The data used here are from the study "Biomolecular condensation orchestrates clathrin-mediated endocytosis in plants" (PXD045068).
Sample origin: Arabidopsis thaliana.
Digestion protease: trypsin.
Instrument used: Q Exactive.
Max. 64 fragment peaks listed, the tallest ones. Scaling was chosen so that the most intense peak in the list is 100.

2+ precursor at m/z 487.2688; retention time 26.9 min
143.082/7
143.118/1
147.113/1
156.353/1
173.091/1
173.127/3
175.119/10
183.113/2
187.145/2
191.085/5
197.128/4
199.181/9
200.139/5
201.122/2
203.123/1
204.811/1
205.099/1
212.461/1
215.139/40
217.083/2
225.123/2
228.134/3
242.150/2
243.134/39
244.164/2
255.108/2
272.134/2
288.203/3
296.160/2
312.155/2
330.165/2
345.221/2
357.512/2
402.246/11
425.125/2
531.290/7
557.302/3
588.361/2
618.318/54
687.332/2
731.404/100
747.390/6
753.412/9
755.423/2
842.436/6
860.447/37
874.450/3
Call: IEISELNR
Reliability: 0.90
PTMs: none
Precursor mass error: -1.0 ppm
Explained intensity: 80%
Residues the ladder does not order: L6-N7
Annotated peaks: 173.127 -> int IS-CO, 175.119 -> y1, 183.113 -> int IS-H2O, 200.139 -> int LN-CO, 201.122 -> int IS, 215.139 -> a2, 217.083 -> int SE, 225.123 -> b2-H2O, 228.134 -> int LN, 243.134 -> b2, 272.134 -> y2-NH3, 312.155 -> int EIS-H2O, 330.165 -> int EIS, 402.246 -> y3, 531.290 -> y4, 618.318 -> y5, 731.404 -> y6, 842.436 -> y7-H2O, 860.447 -> y7